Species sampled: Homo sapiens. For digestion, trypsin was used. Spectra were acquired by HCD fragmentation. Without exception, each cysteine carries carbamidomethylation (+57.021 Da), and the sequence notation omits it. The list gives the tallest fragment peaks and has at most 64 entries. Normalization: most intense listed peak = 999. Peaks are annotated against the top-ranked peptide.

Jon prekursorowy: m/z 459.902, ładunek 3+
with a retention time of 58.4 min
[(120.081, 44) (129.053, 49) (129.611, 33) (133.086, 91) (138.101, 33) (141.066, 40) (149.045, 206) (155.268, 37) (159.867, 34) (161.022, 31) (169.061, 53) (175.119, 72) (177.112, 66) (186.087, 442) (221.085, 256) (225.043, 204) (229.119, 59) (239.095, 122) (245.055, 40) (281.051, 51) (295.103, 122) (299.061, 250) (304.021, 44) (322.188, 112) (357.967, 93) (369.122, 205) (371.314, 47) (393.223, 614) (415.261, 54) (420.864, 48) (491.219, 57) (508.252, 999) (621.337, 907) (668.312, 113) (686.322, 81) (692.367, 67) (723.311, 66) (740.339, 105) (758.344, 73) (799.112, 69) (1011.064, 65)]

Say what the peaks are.
immonium F = 120.08 | b2-NH3 = 169.06 | y1 = 175.12 | b2 = 186.09 | int. LD = 229.12 | y2 = 322.19 | y3 = 393.22 | y4-NH3 = 491.22 | y4 = 508.25 | y5 = 621.34 | b6-H2O = 668.31 | b6 = 686.32 | y6 = 692.37 | b7-NH3 = 740.34

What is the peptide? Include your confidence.
ANIWNSALDAFR
Estimated probability: 0.99
Lower-ranked matches: n/a

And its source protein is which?
G2/M phase-specific E3 ubiquitin-protein ligase (G2E3, Q7L622), residues 369 to 380.

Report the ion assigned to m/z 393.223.
That peak, m/z 393.223, is y3: the last 3 residues (AFR), charge 1+.

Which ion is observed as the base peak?
What appears at m/z 508.252 is y4, namely the last 4 residues (DAFR), charge 1+.